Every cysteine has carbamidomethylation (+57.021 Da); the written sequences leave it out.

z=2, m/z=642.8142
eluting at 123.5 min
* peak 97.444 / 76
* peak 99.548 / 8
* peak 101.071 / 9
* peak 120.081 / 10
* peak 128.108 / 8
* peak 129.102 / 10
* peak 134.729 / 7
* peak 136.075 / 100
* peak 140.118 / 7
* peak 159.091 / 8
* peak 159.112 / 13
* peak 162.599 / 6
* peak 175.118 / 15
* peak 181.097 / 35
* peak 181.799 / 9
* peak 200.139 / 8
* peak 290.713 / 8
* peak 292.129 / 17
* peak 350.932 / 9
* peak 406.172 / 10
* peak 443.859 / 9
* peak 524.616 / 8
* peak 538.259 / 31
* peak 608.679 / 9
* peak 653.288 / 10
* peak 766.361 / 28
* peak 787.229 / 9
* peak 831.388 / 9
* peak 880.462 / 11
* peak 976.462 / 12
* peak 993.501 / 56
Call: YQNLLN[+0.9840]EFSR
Reliability: 0.99
Could also be: nothing close
PTMs: deamidation on N6 | Mass error: -0.6 ppm | Intensity explained: 53% | Bonds covered: 6 of 9 | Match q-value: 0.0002 | Species: Mus musculus | Neutral mass: 1283.614 Da | Order not shown by the fragments: Y1-Q2, E7-S9
Identified fragments:
imm. Q	101.071
imm. F	120.081
imm. Y	136.075
y1	175.118
b2	292.129
b3	406.172
y4	538.259
y5	653.288
y6	766.361
y8-17	976.462
y8	993.501

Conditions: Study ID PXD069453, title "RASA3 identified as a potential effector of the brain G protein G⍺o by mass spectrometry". The sample is from Mus musculus. Recorded for this sample: material: whole brain lysate immunoprecipitate; treatment: control IgG IP; extract: gel plug in-gel tryptic digest. Cleaved with trypsin. MS instrument: Q Exactive Plus | fragmentation: HCD.